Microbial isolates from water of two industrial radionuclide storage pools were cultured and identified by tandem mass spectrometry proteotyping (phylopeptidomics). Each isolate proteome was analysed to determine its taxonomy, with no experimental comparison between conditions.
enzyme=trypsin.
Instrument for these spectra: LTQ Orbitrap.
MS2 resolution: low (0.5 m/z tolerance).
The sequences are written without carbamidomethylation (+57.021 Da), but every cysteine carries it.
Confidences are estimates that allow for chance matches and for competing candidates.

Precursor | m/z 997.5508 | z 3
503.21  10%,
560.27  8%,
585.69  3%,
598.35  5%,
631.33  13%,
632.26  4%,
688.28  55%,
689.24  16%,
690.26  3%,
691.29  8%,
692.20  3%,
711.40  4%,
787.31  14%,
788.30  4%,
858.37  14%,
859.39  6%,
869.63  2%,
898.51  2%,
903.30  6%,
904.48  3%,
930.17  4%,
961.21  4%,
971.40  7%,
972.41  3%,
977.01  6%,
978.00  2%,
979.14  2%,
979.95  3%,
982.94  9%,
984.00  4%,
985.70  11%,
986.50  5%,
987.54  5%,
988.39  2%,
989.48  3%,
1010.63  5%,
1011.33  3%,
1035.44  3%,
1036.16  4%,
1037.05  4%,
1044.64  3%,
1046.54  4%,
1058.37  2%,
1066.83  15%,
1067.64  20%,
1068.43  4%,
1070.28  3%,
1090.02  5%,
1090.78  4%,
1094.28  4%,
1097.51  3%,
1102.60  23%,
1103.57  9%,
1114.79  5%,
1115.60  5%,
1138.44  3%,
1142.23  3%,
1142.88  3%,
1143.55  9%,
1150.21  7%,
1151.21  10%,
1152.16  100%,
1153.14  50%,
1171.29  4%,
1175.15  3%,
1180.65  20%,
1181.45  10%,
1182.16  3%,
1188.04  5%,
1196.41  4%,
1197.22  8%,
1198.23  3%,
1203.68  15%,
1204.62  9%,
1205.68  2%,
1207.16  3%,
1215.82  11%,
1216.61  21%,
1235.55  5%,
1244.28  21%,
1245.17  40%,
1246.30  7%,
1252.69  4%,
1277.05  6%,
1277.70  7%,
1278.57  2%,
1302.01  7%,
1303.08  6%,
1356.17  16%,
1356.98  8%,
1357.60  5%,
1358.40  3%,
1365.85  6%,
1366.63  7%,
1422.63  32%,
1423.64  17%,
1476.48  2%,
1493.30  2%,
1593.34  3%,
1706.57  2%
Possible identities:
* LKVEQIPADVGAEITLDQVLAVGAGDQLK: 0.99
Elemental formula: C132H224N34O44
Calculated monoisotopic mass: 2989.6336 Da
Share of listed intensity explained: 50%
Bond coverage: 10 of 28
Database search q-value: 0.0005
Source protein: Large ribosomal subunit protein bL21 (rplU, B2UCV5)
Location: 20-48
Precursor neutral mass: 2989.631 Da
Order not shown by the fragments: L1-Q5, P7-V19, D26-L28
Peak annotations: 503.21 y4; 560.27 y5; 631.33 y6; 688.28 y7; 787.31 y8; 858.37 y9; 971.40 y10; 1197.22 y24++; 598.35 b5; 711.40 b6; 1010.63 b19++; 1066.83 b20++; 1102.60 b21++; 1152.16 b22++; 1216.61 b24++; 1245.17 b25++; 1422.63 b28++; 1203.68 b12-H2O; 1143.55 b22-NH3++ or b22-H2O++; 1180.65 b23++ or y12-H2O; 632.26 y6 13C; 689.24 y7 13C; 788.30 y8 13C; 859.39 y9 13C; 972.41 y10 13C